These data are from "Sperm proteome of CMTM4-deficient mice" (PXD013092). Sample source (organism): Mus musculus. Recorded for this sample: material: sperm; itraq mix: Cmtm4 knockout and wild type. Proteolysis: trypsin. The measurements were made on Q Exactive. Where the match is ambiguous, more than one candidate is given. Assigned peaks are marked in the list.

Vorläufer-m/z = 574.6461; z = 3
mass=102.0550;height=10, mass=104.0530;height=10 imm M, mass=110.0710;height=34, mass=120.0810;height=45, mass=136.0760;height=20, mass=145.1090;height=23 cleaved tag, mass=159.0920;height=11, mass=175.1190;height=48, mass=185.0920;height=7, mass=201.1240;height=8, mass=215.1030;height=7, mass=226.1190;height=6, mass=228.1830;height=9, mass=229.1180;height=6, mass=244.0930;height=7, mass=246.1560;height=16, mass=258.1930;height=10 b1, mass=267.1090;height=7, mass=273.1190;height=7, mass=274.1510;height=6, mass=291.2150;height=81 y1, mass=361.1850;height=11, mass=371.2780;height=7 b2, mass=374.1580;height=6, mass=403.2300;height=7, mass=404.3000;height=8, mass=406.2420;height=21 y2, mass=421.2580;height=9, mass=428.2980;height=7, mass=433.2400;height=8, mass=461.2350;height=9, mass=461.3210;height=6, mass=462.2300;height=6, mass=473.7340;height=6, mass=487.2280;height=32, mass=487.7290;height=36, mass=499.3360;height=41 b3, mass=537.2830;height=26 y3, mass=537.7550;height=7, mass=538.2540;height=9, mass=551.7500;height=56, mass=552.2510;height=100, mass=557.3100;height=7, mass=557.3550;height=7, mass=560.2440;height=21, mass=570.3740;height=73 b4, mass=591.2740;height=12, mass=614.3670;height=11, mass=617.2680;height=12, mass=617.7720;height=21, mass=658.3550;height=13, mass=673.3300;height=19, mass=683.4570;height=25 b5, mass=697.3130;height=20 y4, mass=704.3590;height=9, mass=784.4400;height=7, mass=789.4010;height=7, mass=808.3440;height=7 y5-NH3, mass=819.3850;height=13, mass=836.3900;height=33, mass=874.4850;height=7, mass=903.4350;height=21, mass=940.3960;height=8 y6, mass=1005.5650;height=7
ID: (+144.10)-LLQAIVDQC(+57.02)MDK(+144.10) [99%]
Molecular formula: C68[13C]6H128N18[15N]2O22S2
Intensity explained: 31%
Bond coverage: 10 of 11
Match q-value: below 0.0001
Organism: Mus musculus
Precursor neutral mass: 1720.916 Da
Order not fixed by the main ion series: D7-Q8